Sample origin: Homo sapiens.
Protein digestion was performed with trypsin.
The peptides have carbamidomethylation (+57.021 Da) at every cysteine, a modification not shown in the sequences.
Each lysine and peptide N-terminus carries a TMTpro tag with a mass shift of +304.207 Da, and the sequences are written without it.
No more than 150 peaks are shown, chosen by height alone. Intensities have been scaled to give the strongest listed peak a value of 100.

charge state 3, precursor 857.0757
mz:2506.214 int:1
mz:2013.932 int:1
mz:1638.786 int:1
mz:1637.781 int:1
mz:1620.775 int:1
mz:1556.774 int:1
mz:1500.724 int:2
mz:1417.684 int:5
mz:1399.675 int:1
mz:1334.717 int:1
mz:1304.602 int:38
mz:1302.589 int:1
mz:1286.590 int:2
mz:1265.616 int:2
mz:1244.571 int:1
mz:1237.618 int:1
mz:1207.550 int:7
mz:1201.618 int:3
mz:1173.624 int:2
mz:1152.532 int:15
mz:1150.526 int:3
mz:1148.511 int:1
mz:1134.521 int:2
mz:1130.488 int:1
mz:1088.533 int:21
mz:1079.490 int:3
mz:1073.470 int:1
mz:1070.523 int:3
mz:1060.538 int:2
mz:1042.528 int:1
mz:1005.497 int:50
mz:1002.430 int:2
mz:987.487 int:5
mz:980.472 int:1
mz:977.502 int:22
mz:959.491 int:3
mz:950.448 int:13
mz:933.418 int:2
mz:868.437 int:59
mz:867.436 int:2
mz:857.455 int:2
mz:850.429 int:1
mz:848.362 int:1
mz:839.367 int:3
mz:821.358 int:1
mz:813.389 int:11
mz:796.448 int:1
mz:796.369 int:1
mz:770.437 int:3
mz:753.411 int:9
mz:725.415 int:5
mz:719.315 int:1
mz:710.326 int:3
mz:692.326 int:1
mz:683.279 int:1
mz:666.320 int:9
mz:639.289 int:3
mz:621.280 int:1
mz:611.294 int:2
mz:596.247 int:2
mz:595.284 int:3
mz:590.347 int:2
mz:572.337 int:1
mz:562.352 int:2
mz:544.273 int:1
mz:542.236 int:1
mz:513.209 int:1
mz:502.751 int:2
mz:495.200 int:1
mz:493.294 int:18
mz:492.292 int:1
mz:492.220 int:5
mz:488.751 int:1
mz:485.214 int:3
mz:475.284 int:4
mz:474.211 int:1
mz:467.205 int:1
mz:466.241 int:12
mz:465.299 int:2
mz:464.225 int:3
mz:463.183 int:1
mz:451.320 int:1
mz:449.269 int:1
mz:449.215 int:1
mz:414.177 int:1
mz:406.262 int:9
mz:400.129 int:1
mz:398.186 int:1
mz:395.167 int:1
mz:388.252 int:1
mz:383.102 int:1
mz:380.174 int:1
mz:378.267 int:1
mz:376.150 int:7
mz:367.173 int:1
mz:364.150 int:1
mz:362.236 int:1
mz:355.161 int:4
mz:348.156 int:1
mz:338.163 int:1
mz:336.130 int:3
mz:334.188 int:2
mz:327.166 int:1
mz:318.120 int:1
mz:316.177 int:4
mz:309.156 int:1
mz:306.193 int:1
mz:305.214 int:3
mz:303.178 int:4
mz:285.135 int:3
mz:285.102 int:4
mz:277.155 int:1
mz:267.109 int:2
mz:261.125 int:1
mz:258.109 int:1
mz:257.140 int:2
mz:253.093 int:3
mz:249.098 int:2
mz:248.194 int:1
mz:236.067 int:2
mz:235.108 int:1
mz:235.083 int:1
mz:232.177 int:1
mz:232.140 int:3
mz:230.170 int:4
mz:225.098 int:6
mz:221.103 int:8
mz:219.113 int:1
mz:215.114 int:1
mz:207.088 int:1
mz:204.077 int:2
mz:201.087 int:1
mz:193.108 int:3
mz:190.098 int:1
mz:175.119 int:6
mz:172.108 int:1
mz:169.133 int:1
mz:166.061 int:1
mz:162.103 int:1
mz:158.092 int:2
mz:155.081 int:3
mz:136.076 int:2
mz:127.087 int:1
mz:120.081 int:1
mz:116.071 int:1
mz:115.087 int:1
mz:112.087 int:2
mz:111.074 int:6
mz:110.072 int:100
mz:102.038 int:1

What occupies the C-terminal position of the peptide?
Arginine [R].

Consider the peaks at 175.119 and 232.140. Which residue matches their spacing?
The spacing of 57.021 matches glycine (G), whose residue mass is 57.021.

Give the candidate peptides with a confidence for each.
1) TSPYDHM[Oxidation]LPGAEHFAEYAGR [99%]

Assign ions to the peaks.
110.072: Imm-H | 111.074: Imm-H isotope | 112.087: Imm-R-NH3 | 120.081: Imm-F | 127.087: internal PG-CO | 136.076: Imm-Y | 155.081: internal PG | 158.092: y1-NH3 | 175.119: y1 | 201.087: internal AE | 215.114: y2-NH3 | 219.113: internal FA | 225.098: internal DH-CO | 232.140: y2 | 235.108: internal YA | 249.098: internal EH-H2O | 253.093: internal DH | 257.140: internal HF-CO | 258.109: internal GAE | 261.125: internal PY | 267.109: internal EH | 285.102: internal HM[Oxidation] | 285.135: internal HF | 303.178: y3 | 305.214: cleaved tag | 348.156: internal SPY | 355.161: internal PGAE | 364.150: internal AEY | 376.150: internal PYD | 378.267: a1 | 395.167: internal GAEH | 398.186: internal HM[Oxidation]L | 400.129: internal DHM[Oxidation] | 406.262: b1 | 414.177: internal EHF | 449.215: y4-NH3 | 463.183: internal SPYD | 465.299: a2 | 466.241: y4 | 475.284: b2-H2O | 485.214: internal AEHF | 492.220: internal PGAEH | 493.294: b2 | 513.209: internal PYDH | 562.352: a3 | 572.337: b3-H2O | 590.347: b3 | 595.284: y5 | 639.289: internal PGAEHF | 666.320: y6 | 725.415: a4 | 753.411: b4 | 796.369: y7-NH3 | 813.389: y7 | 850.429: b5-H2O | 868.437: b5 | 933.418: y8-NH3 | 950.448: y8 | 977.502: a6 | 987.487: b6-H2O | 1005.497: b6 | 1073.470: y19-H2O++ | 1079.490: y9 | 1088.533: b7-CH4SO | 1134.521: b7-H2O | 1150.526: y10 | 1152.532: b7 | 1201.618: b8-CH4SO | 1207.550: y11 | 1237.618: a8 | 1265.616: b8 | 1286.590: y12-H2O | 1304.602: y12 | 1399.675: y13-H2O | 1417.684: y13 | 1500.724: y14-CH4SO | 1637.781: y15-CH4SO | 1638.786: y15-CH4SO isotope